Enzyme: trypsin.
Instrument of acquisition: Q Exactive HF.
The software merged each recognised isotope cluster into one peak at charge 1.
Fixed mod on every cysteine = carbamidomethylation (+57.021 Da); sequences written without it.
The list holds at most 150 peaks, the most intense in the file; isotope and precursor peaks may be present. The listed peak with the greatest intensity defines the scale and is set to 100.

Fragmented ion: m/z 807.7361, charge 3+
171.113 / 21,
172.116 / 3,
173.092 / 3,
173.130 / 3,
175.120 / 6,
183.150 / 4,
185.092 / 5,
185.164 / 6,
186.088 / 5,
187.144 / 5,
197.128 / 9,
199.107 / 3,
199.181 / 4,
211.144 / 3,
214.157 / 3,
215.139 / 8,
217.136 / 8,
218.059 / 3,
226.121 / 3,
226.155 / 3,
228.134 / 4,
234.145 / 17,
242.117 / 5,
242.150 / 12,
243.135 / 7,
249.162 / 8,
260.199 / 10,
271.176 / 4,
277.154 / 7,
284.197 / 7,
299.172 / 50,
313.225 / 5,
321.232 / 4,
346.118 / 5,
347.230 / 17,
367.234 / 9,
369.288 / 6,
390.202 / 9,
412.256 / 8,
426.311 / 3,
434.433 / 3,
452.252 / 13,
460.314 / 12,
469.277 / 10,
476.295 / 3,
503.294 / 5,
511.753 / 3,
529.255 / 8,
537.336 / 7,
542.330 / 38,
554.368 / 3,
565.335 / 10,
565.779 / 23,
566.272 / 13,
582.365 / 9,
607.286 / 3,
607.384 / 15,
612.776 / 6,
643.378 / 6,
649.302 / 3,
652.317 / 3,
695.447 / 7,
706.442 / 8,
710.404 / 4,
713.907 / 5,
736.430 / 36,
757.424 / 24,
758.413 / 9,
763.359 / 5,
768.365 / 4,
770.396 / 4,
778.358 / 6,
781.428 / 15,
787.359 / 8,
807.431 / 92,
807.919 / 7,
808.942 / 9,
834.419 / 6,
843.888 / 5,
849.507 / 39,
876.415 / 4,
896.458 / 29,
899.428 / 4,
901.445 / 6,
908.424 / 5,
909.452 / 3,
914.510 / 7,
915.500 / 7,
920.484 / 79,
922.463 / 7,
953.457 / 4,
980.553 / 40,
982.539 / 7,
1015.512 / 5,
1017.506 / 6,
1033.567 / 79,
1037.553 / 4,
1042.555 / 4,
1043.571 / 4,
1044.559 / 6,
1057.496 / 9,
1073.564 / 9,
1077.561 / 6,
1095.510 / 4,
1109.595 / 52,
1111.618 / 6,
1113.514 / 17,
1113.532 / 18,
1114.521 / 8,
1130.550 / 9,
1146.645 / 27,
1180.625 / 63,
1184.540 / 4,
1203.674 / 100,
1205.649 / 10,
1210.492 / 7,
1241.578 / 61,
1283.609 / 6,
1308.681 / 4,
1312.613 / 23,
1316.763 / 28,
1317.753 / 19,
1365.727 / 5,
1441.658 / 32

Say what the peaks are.
226.155  b2
234.145  y2
321.232  b3-H2O
346.118  internal CGQ
347.230  y3
390.202  internal LEF
460.314  y4
476.295  b4
607.384  y5
612.776  b11-NH3 2+
710.404  b6
736.430  y6
781.428  b7
849.507  y7
896.458  b8
980.553  y8
1095.510  b10-H2O
1109.595  y9
1113.514  b10
1114.521  b10 13C
1180.625  y10
1241.578  b11
1308.681  y11
1312.613  b12
1365.727  y12
1441.658  b13

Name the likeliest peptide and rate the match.
KPLHYAADCGQAEMLEFLLSK [99%]